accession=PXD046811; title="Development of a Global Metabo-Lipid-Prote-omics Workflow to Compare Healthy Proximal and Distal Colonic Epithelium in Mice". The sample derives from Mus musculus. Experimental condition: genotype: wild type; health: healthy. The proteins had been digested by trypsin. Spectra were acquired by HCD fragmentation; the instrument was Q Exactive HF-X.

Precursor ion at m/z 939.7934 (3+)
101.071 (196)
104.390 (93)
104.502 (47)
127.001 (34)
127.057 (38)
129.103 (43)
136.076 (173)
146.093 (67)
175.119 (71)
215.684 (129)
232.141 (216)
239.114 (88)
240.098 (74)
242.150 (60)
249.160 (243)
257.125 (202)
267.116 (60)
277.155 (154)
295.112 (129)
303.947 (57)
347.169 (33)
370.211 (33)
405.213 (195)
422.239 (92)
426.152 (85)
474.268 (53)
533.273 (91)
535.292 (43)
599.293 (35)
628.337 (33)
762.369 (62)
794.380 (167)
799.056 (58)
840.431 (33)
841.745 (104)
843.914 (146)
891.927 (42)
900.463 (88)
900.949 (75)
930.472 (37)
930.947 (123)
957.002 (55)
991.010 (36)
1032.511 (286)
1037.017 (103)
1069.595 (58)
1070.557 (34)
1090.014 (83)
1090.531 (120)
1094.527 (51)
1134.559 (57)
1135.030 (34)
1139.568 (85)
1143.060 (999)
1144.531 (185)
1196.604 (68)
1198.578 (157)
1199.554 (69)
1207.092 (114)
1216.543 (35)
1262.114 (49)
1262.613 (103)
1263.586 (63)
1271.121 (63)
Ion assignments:
1143.060: y20^2
249.160: a2
232.141: y2
257.125: internal-QQ
101.071: immonium Q
405.213: b3
136.076: immonium Y
794.380: y14^2
1198.578: y21-17^2
277.155: b2
843.914: y15^2
1207.092: y21^2
1262.613: y22-17^2
1037.017: y18^2
533.273: b4
900.463: y16^2
175.119: y1
1271.121: y22^2
242.150: internal-LQ
1069.595: y9
1134.559: y20-17^2
957.002: y17^2
1094.527: y19^2
1262.114: y22-18^2
535.292: y9^2
347.169: y3
370.211: internal-LQQ
Peptide call: YLQQPDC[Carbamidomethyl]LLVGTNMDNRLPLEN[Deamidated]GR [98%]
Theoretical neutral mass: 2816.3585 Da
Share of listed intensity explained: 58%
Protein: Glycerol-3-phosphate phosphatase (Pgp, Q8CHP8)
Species: Mus musculus
Measured neutral mass: 2816.358 Da